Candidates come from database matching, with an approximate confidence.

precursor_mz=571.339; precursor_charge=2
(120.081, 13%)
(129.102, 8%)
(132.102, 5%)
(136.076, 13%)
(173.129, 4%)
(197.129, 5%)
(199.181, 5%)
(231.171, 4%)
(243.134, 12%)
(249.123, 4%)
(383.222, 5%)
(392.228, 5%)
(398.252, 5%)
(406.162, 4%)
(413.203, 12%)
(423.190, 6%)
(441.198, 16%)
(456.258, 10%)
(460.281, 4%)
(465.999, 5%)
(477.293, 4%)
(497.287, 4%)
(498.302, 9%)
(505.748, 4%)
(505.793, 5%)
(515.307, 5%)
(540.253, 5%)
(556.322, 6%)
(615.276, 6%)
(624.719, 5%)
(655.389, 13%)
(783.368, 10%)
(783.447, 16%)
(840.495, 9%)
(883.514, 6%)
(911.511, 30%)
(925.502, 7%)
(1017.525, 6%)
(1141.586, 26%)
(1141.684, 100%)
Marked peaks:
132.102,y1
231.171,y2
398.252,b3
556.322,b5
655.389,b6
783.447,b7
392.228,b7 2+
911.511,b8
456.258,b8 2+
505.793,b9 2+
383.222,b7-H2O 2+
883.514,a8
Match: RQLGTVQQVI, 99%
PTMs: none; Theoretical neutral mass: 1140.6615 Da; Bond coverage: 6 of 9; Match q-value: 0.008; From protein: Collagen alpha-3(VI) chain (COL6A3, P12111); Precursor neutral mass: 1140.663 Da

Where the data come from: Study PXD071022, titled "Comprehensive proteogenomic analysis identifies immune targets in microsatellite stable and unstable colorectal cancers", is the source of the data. Sampled organism(s): Homo sapiens. Experimental condition: material: primary tumor tissue (colon); clinical group: colorectal adenocarcinoma; extract: HLA class I peptides (W6/32 immunoprecipitation). Protease digestion: not performed. Which instrument? Orbitrap Ascend.